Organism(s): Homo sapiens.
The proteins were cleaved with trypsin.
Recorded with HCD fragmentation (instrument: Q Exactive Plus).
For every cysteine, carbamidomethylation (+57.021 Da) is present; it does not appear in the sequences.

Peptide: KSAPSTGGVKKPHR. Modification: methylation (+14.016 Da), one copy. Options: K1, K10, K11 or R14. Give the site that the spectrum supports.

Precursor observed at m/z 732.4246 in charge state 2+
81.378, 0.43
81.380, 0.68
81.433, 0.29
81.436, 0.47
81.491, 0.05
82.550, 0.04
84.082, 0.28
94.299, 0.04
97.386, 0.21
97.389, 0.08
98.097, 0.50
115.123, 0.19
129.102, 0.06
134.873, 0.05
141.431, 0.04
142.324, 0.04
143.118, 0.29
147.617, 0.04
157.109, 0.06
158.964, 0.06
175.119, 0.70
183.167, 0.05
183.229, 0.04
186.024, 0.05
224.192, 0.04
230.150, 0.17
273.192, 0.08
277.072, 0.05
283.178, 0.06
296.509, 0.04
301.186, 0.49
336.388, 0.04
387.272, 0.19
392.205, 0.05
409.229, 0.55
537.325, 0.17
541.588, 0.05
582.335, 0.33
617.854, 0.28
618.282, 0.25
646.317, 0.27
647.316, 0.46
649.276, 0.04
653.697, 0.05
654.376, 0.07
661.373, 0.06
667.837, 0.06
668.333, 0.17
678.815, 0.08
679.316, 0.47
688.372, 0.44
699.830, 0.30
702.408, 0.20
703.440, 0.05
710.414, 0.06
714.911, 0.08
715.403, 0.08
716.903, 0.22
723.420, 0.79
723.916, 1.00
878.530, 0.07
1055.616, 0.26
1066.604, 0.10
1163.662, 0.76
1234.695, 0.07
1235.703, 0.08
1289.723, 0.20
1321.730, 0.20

For b3+ at 301.186, y11++ at 582.335 and y11+ at 1163.662, K1 gives a match and placement on K10 gives none. K1, not K11, is consistent with b3+ at 301.186, y11++ at 582.335 and y11+ at 1163.662. ion(s): y1+ at 175.119, y3+ at 409.229 and y11+ at 1163.662 | fits: K1 | does not fit: R14. The modified residue is K1: K(+14.02)SAPSTGGVKKPHR.

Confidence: high, 90%
Ion assignments: 175.119 -> y1+ | 409.229 -> y3+ | 537.325 -> y4+ | 878.530 -> y8+ | 1066.604 -> y10+ | 1163.662 -> y11+ | 582.335 -> y11++ | 1234.695 -> y12+ | 617.854 -> y12++ | 1321.730 -> y13+ | 661.373 -> y13++ | 230.150 -> b2+ | 301.186 -> b3+ | 1055.616 -> b11+ | 1289.723 -> b13+ | 157.109 -> y1-H2O+ | 392.205 -> y3-NH3+ | 283.178 -> b3-H2O+ | 115.123 -> a1+ | 273.192 -> a3+ | 723.420 -> prec-H2O++ | 723.916 -> prec-NH3++ | 84.082 -> Imm-K-NH3 | 1235.703 -> y12+ isotope